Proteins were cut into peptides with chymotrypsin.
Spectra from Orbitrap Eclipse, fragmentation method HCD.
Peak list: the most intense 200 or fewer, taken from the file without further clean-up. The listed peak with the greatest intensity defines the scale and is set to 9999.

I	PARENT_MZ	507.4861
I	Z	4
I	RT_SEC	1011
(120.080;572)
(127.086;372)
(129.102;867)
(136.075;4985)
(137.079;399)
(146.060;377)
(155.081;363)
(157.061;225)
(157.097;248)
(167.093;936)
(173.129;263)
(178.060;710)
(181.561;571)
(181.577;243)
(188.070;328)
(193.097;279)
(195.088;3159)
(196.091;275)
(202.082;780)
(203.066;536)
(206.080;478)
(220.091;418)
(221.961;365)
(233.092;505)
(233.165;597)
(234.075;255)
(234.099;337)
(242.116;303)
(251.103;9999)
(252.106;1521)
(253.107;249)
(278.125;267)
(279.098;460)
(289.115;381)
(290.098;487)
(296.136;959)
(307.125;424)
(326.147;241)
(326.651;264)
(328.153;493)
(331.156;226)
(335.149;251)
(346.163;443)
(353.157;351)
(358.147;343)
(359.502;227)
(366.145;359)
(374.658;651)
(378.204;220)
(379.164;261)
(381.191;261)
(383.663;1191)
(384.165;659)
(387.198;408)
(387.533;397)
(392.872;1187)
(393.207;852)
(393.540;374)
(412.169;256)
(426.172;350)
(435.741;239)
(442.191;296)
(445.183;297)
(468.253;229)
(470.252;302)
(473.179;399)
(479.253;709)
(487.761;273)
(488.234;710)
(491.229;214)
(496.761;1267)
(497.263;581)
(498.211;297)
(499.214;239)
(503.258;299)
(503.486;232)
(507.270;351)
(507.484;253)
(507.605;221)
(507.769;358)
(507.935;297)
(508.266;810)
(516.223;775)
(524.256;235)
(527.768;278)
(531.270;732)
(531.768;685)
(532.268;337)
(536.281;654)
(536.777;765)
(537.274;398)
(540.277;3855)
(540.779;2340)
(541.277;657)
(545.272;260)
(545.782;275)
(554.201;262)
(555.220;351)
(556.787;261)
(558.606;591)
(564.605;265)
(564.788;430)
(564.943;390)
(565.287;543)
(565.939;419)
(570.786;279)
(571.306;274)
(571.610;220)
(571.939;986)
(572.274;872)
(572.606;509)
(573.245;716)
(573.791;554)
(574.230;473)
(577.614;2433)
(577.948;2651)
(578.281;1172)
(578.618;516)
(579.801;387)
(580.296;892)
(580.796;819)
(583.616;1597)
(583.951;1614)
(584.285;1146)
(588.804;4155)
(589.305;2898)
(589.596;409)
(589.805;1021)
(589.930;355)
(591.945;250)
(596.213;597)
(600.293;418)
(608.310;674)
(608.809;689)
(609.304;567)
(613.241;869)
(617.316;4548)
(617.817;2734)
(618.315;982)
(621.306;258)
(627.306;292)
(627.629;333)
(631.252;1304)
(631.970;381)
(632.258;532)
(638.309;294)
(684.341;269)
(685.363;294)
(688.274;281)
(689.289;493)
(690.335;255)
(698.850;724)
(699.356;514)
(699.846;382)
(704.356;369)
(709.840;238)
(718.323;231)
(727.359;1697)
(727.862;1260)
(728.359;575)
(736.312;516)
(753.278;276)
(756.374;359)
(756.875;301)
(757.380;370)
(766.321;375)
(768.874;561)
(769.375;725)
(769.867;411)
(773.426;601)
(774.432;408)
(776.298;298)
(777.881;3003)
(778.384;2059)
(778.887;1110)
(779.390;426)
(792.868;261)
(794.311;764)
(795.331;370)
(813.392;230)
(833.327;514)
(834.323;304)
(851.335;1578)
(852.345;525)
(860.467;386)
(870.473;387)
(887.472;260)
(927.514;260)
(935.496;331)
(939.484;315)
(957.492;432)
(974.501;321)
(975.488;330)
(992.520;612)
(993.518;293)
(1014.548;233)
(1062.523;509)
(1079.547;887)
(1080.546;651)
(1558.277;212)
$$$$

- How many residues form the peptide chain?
  The peptide is 20 residues long.

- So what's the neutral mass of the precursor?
  Result 2025.915 Da; calc: (m/z − 1.00728) × 4.

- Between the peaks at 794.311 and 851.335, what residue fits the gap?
  A difference of 57.024 is observed; it matches glycine (G), residue mass 57.021.

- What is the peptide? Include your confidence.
  DYGHTGYGPSGGSRKSISNS
Estimated probability: 99%

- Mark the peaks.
  - GP-CO internal, 127.086
- imm(Y), 136.075
- imm(Y) isotope, 137.079
- GP internal, 155.081
- GH-CO internal, 167.093
- GH internal, 195.088
- GH internal isotope, 196.091
- y2-H2O, 202.082
- y2-NH3, 203.066
- y2, 220.091
- GPS internal, 242.116
- a2, 251.103
- a2 isotope, 252.106
- a2 2nd isotope, 253.107
- GHT-H2O internal, 278.125
- b2, 279.098
- y3-H2O, 289.115
- y3-NH3, 290.098
- GHT internal, 296.136
- y3, 307.125
- GHTG internal, 353.157
- TGYG internal, 379.164
- y12^3, 392.872
- y12^3 isotope, 393.207
- y12^3 2nd isotope, 393.540
- b8^2, 426.172
- a4, 445.183
- y9^2, 468.253
- b4, 473.179
- y10-H2O^2, 487.761
- y10^2, 496.761
- y10^2 isotope, 497.263
- p^4, 507.484
- y11-H2O^2, 531.270
- y11-H2O^2 isotope, 531.768
- y11-H2O^2 2nd isotope, 532.268
- y11^2, 540.277
- y11^2 isotope, 540.779
- y11^2 2nd isotope, 541.277
- y17^3, 564.605
- y17^3 isotope, 564.943
- b5, 574.230
- y12-H2O^2, 579.801
- y12-NH3^2, 580.296
- y12-NH3^2 isotope, 580.796
- y18^3, 583.616
- y18^3 isotope, 583.951
- y18^3 2nd isotope, 584.285
- y12^2, 588.804
- y12^2 isotope, 589.305
- y12^2 2nd isotope, 589.805
- y13-H2O^2, 608.310
- y13-NH3^2, 608.809
- b6-H2O, 613.241
- y13^2, 617.316
- y13^2 isotope, 617.817
- y13^2 2nd isotope, 618.315
- b6, 631.252
- b6 isotope, 632.258
- y14-NH3^2, 690.335
- y14^2, 698.850
- y14^2 isotope, 699.356
- y15^2, 727.359
- y15^2 isotope, 727.862
- y15^2 2nd isotope, 728.359
- a7, 766.321
- y16-H2O^2, 768.874
- y16-NH3^2, 769.375
- y7-H2O, 773.426
- y7-H2O isotope, 774.432
- b7-H2O, 776.298
- y16^2, 777.881
- y16^2 isotope, 778.384
- y16^2 2nd isotope, 778.887
- y16^2 3rd isotope, 779.390
- b7, 794.311
- b8-H2O, 833.327
- b8-H2O isotope, 834.323
- b8, 851.335
- b8 isotope, 852.345
- y8-H2O, 860.467
- y9, 935.496
- y10-H2O, 974.501
- y10-NH3, 975.488
- y10, 992.520
- y10 isotope, 993.518
- y11-NH3, 1062.523
- y11, 1079.547
- y11 isotope, 1080.546